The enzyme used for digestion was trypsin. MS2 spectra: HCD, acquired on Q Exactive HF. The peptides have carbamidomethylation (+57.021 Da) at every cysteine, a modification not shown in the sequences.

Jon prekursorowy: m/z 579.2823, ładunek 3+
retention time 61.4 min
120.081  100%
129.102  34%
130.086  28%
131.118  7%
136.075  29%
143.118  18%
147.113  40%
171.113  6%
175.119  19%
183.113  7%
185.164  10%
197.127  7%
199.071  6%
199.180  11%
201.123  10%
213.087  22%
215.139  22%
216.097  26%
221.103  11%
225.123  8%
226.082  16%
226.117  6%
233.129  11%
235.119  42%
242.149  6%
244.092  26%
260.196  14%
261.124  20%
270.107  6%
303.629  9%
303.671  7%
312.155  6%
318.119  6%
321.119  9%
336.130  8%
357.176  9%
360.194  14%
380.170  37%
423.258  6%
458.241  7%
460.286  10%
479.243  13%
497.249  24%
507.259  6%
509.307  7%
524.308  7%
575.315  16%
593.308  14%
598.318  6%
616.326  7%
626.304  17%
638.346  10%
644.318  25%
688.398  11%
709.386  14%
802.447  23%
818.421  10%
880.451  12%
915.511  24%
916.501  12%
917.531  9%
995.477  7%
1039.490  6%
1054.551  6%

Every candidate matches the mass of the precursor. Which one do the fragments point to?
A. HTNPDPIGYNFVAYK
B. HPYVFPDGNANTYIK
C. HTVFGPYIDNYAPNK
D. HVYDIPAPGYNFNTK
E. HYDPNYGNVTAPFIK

HPYVFPDGNANTYIK, candidate B. Matching b and y ions: 2 for A, 11 for B, 3 for C, 2 for D and 2 for E.

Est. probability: 0.90
Explained peaks:
y1	147.11
y2	260.20
y3	423.26
y4	524.31
y5	638.35
y6	709.39
y8	880.45
y9	995.48
b2	235.12
b4	497.25
b5	644.32
y1-H2O	129.10
y1-NH3	130.09
b3-H2O	380.17
b4-H2O	479.24
b5-H2O	626.30
a5	616.33
internal PD	213.09
internal NT	216.10
internal PY-CO	233.13
internal PY	261.12
internal PDG	270.11
internal PYV	360.19
internal PYVF	507.26
immonium F	120.08
immonium Y	136.08
Apparently also in the isolation window: NEINIDTLAR (2+, m/z 579.81): y1 175.12, b2 244.09, b3 357.18, y4 460.29, y5 575.32, y6 688.40